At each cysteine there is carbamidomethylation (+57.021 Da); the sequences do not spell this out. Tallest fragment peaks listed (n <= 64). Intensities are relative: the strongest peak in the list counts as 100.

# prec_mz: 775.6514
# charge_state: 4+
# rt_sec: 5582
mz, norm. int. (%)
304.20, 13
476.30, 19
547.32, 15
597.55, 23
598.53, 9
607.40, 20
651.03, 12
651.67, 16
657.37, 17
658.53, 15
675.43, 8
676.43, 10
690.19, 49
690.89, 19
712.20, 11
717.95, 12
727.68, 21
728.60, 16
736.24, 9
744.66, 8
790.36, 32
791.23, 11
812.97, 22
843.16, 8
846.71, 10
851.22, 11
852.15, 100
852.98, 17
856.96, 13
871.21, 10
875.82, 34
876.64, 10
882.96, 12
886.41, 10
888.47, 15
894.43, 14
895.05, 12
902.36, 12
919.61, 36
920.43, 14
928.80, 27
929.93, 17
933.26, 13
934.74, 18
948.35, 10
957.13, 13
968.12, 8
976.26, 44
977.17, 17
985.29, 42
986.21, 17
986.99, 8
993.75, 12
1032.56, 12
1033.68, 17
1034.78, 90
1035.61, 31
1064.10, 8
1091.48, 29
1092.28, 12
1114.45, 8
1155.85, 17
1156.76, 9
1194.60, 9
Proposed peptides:
1. SILQMSLDHHIVTPLTS(-18.01)LVIENEAGDER, moderate
2. SILQMSLDHHIVTPLT(-18.01)SLVIENEAGDER, very low
Positional isomers that this scan does not fully resolve.
Protein match: Inter-alpha-trypsin inhibitor heavy chain H2 (ITIH2, P19823)
Protein's organism: Homo sapiens
Fragment matches under the best match: 852.15 b23³⁺; 1034.78 b19²⁺; 690.19 b19³⁺; 976.26 b27³⁺ or b18-H2O²⁺; 985.29 b18²⁺; 919.61 y8; 875.82 b24³⁺; 790.36 y7; 1091.48 b20²⁺; 928.80 b17²⁺; 812.97 y15²⁺; 476.30 y4; 657.37 b18³⁺ or y12²⁺; 547.32 y5; 888.47 b8; 920.43 y8+i; 304.20 y2; 1032.56 y9; 791.23 y7+i; 676.43 y6

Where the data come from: Sample species: Homo sapiens. Sample details: material: blood plasma, immunodepleted of 14 abundant proteins. Enzyme: trypsin. MS/MS on LTQ Orbitrap Elite, fragmentation by CID. Fragment tolerance: 0.5 m/z.